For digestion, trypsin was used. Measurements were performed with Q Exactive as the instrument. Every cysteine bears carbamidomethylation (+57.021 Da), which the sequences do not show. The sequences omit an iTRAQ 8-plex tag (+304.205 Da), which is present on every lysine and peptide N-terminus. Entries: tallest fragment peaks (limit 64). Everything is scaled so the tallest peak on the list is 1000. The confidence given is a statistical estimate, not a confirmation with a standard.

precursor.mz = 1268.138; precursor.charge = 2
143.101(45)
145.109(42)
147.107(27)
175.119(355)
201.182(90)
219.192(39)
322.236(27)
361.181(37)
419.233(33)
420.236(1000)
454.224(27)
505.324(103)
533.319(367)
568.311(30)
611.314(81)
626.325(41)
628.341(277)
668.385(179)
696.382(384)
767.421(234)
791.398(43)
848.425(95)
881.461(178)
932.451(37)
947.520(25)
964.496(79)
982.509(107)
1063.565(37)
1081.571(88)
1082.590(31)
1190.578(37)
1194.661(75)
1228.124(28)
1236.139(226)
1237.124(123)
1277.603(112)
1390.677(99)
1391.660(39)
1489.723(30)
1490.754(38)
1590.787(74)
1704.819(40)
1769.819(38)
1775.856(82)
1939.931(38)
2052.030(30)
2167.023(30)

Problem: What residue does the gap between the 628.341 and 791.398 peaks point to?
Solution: Gap 163.057: tyrosine (Y), residue mass 163.063.

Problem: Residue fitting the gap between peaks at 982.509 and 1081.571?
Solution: Observed difference: 99.062. Matching residue: valine (V). Residue mass: 99.068.

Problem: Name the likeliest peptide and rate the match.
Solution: DLYANTVLSGGTTM[Oxidation]YPGIADR
Conf.: very high, 99%

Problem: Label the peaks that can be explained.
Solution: y1 = 175.119, y3 = 361.181, y6 = 628.341, y7 = 791.398, b1 = 420.236, b2 = 533.319, b3 = 696.382, b4 = 767.421, b5 = 881.461, b6 = 982.509, b7 = 1081.571, b8 = 1194.661, y6-17 = 611.314, y12-64 = 1190.578, y13-64 = 1277.603, y20-64 = 2052.030, b6-18 = 964.496, b7-18 = 1063.565, a2 = 505.324, a3 = 668.385, p-64^2 = 1236.139, internal PGIAD = 454.224

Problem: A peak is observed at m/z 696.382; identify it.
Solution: The ion b3 gives the peak at m/z 696.382; it corresponds to the first 3 residues (DLY), charge 1+.

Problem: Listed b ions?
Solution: b1, b2, b3, b4, b5, b6, b7 and b8.